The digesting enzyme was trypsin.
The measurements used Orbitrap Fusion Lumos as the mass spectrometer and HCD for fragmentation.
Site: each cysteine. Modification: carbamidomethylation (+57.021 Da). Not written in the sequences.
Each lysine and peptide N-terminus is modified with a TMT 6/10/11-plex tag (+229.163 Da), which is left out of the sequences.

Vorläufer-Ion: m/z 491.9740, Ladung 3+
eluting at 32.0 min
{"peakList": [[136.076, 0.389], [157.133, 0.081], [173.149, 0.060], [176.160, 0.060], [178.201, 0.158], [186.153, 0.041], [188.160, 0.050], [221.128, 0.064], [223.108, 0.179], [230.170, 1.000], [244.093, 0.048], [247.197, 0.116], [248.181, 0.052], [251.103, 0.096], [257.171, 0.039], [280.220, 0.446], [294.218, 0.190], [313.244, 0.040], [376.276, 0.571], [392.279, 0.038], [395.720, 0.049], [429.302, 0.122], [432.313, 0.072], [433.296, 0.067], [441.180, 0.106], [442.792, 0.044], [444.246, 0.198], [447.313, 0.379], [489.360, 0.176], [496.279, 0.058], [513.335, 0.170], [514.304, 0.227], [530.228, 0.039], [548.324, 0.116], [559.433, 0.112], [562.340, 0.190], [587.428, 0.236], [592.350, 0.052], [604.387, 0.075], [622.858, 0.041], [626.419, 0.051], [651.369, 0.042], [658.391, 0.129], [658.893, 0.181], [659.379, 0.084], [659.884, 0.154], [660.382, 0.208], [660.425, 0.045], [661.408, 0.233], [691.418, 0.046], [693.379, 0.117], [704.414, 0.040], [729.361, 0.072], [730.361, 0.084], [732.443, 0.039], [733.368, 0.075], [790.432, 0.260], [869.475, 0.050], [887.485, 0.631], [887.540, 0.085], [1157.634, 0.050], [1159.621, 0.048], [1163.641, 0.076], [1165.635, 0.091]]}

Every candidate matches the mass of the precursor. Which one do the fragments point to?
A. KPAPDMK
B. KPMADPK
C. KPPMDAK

(C)

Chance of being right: 0.99
What each peak is: 376.276 y1, 447.313 y2, 562.340 y3, 693.379 y4, 790.432 y5, 395.720 y5^2+, 887.485 y6, 444.246 y6^2+, 587.428 b1, 294.218 b1^2+, 514.304 b5^2+, 429.302 y2-H2O, 869.475 y6-H2O, 559.433 a1, 441.180 internal PPMD, 230.170 intact tag